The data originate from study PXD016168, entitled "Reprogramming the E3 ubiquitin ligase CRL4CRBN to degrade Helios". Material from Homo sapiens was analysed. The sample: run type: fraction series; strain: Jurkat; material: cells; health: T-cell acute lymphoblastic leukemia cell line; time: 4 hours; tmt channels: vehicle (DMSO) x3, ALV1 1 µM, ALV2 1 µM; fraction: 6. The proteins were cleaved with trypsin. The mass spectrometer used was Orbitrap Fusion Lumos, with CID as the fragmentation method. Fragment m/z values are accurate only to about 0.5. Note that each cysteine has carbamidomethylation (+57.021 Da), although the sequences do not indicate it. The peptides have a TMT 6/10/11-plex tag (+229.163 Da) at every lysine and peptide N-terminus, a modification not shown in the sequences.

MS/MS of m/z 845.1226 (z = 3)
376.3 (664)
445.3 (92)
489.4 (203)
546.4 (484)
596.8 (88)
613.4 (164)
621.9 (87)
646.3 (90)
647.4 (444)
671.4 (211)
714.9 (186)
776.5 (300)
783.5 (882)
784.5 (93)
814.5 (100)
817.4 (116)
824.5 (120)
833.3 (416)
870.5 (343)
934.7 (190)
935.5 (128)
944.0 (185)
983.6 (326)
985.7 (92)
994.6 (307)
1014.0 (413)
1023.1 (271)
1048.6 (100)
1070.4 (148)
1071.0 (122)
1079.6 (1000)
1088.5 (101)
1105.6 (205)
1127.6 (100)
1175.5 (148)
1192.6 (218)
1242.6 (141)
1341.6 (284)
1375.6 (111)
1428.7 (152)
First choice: QSPAGISLGSDVSGNSAETGLK - 0.99
Error: +0.9 ppm
Matched intensity: 88%
Protein: AP-4 complex subunit epsilon-1 (AP4E1, Q9UPM8)
Neutral mass: 2532.346 Da
Ions assigned: 376.3 y1 +K, 489.4 y2 +L, 546.4 y3 +G, 647.4 y4 +T, 776.5 y5 +E, 934.7 y7 +SA, 1048.6 y8 +N, 1105.6 y9 +G, 1192.6 y10 +S, 596.8 y10 2+, 646.3 y11 2+ +V, 445.3 b2 +QS, 613.4 b4 +PA, 783.5 b6 +GI, 983.6 b8 +SL, 1127.6 b10 +GS, 1242.6 b11 +D, 621.9 b11 2+, 1341.6 b12 +V, 671.4 b12 2+, 1428.7 b13 +S, 714.9 b13 2+, 944.0 b18 2+, 994.6 b19 2+ +T, 1023.1 b20 2+ +G, 1079.6 b21 2+ +L, 985.7 b19-H2O 2+, 1014.0 b20-H2O 2+, 870.5 b7 or b17-H2O 2+, 1071.0 b21-H2O 2+ or b21-NH3 2+, 1088.5 y21 2+ or y9-NH3, 784.5 b6 iso1, 935.5 y7 iso1